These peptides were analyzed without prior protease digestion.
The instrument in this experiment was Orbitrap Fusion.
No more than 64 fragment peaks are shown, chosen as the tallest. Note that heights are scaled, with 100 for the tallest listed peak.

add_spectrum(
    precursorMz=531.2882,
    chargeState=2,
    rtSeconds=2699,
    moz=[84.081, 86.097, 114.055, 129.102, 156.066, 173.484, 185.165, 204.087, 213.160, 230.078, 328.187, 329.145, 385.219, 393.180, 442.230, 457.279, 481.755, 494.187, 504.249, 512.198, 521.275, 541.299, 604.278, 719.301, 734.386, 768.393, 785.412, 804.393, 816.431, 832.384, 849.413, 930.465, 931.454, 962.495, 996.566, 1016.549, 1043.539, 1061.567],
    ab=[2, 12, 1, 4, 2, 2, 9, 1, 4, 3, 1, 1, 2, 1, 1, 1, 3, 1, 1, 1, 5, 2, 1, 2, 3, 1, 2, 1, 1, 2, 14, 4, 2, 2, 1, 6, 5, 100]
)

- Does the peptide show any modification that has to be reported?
  Yes. Reportable: oxidation on M7.

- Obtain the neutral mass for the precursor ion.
  Computed: 1060.562 Da. Method: (m/z − 1.00728) × 2.

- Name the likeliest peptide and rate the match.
  VLDNVKM[Oxidation]NL - confident, 99%

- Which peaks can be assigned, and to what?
    84.081 Imm-K-NH3
  86.097 Imm-L/I
  185.165 a2
  213.160 b2
  328.187 b3
  329.145 int DNV
  393.180 y3
  442.230 b4
  457.279 y4-CH4SO
  481.755 y8^2
  504.249 y4-NH3
  521.275 y4
  541.299 b5
  734.386 y6
  785.412 y7-CH4SO
  816.431 b7
  832.384 y7-NH3
  849.413 y7
  930.465 b8
  962.495 y8
  1061.567 p

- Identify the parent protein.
  HEAT repeat-containing protein 3 (HEATR3, Q7Z4Q2), residues 656 to 664.

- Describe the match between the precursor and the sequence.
  The expected m/z is 531.2866, making the error +3.0 ppm.

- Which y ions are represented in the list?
  y3, y4, y6, y7 and y8.